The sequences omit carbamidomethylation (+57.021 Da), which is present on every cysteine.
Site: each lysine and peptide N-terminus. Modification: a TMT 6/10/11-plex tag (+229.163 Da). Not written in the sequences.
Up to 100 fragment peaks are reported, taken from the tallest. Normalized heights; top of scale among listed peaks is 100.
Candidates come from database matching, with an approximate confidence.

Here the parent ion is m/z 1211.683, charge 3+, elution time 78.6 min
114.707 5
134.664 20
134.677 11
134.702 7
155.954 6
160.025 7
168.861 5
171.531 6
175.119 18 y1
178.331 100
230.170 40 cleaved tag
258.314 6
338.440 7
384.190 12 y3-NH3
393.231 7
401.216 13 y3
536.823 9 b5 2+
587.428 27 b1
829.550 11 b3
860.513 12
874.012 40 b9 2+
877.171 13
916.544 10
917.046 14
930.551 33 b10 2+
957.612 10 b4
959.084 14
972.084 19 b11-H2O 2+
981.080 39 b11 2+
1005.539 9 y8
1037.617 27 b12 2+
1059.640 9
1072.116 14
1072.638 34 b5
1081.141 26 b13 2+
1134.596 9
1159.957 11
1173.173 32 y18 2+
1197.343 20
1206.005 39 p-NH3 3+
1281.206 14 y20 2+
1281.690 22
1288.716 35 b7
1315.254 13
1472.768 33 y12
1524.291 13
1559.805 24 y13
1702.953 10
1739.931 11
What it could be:
* KIEQDTDTKITISPLQELTLYNPER | 0.99
Explained intensity: 59%
Bond coverage: 13 of 24
Protein match: Insulin-like growth factor 2 mRNA-binding protein 3 (IGF2BP3, O00425)
Order not fixed by the main ion series: I2-E3, T6-D7, T8-K9, P14-E17, L18-N22, P23-E24

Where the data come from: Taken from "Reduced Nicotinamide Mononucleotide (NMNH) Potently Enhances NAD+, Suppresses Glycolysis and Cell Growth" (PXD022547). Taxonomy: Homo sapiens. Recorded for this sample: material: cultured cells. The proteins had been digested by trypsin. Note that the data were acquired on Orbitrap Fusion Lumos with HCD fragmentation.